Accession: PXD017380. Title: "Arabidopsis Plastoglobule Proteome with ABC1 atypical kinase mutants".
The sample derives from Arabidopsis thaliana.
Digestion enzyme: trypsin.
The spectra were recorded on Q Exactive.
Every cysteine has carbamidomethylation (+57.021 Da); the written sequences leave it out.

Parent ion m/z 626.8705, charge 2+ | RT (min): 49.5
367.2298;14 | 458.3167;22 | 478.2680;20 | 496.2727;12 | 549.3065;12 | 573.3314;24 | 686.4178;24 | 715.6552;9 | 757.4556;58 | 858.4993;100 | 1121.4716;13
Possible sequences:
1) [Gln->pyro-Glu]-QAVITAIDLLGR 90%
Elemental formula: C56H97N15O17
Error: +6.2 ppm
Intensity explained: 81%
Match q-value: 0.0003
Matched peaks: 478.27 = b5-H2O+, 496.27 = b5+, 549.31 = b6-H2O+, 573.33 = y5+, 686.42 = y6+, 757.46 = y7+, 858.50 = y8+